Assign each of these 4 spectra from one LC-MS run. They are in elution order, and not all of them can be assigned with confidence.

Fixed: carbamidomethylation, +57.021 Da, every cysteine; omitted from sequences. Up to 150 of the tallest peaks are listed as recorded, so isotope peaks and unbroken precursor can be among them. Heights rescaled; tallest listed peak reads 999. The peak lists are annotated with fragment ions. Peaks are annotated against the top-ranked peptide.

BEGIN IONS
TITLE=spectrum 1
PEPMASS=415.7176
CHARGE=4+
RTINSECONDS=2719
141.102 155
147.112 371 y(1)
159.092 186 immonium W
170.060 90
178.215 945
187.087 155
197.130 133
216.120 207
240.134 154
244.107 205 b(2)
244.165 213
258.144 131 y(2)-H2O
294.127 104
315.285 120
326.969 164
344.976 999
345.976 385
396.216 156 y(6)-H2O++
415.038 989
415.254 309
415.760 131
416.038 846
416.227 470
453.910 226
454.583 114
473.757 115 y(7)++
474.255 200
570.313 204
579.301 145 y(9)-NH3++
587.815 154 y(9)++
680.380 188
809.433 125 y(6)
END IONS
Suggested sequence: GWK[GG]EVHELYKEK
Conf.: probable
PTMs: a diglycine remnant of ubiquitin on K3 | Formula: C76H114N20O22

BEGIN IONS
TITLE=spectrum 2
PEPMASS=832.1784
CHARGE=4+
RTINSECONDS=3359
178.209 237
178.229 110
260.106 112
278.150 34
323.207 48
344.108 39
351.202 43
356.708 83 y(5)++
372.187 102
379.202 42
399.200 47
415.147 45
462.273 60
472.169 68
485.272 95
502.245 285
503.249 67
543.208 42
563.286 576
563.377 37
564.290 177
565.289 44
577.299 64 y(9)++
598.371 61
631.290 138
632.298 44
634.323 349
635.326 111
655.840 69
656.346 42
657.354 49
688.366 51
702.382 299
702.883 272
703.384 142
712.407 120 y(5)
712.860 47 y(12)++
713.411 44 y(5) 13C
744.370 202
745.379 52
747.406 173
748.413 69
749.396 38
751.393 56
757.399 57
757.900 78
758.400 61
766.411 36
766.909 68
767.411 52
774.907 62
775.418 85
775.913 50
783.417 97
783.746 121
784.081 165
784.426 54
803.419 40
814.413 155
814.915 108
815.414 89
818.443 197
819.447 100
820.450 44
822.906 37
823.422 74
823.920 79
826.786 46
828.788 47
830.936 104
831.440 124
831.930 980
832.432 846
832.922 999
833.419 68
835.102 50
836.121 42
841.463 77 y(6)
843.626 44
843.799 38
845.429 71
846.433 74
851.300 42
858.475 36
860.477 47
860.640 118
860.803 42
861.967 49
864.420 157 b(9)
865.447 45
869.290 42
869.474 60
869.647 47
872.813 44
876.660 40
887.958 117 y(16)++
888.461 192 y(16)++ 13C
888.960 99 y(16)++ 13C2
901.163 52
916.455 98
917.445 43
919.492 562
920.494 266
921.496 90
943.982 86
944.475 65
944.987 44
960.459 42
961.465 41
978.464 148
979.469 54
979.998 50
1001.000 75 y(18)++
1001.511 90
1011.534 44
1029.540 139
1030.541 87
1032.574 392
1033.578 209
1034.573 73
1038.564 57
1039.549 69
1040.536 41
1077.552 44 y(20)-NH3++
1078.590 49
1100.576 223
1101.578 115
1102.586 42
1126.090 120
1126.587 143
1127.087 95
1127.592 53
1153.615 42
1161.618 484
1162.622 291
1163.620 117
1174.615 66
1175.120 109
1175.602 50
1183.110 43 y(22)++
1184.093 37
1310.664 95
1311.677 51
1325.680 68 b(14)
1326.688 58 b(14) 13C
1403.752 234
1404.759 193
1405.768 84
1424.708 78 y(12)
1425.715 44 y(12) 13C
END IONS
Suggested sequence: KYGGSVGSQPPPVAPEPGPVPSSPSQEPPTK[GG]R
Conf.: probable
PTMs: a diglycine remnant of ubiquitin on K31 | Formula: C146H229N41O48

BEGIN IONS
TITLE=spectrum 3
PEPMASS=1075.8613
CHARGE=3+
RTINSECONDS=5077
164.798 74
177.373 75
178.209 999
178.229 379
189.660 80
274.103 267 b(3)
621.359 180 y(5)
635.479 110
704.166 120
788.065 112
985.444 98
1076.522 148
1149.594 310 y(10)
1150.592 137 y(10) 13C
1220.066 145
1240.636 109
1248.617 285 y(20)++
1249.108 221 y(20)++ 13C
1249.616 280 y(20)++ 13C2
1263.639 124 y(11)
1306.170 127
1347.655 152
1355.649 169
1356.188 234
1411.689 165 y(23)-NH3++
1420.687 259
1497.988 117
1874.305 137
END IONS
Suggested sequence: SDALETLGFLNHYQMK[GG]NPNGPYPYTLK
Conf.: uncertain

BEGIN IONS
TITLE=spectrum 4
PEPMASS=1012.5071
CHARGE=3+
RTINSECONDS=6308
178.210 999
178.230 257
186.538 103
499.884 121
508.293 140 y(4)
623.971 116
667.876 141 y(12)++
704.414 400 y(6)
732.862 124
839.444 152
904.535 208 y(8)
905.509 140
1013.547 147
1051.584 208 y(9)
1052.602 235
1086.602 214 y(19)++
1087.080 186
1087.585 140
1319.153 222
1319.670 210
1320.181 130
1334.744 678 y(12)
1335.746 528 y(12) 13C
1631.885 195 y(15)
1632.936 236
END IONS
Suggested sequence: MDMWSVNPSNK[GG]PSLPSVFSLPVSVFR
Conf.: probable
PTMs: a diglycine remnant of ubiquitin on K11 | Formula: C137H211N35O39S2

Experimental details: The sample derives from Homo sapiens. Sample details: strain: HEK293T; material: cells; genotype: mysterin RING finger mutant (H4014N) overexpression; extract: K-ε-GG ubiquitin remnant peptide enrichment. The protein sample was treated with trypsin for digestion. These are HCD spectra acquired on Orbitrap Fusion Lumos.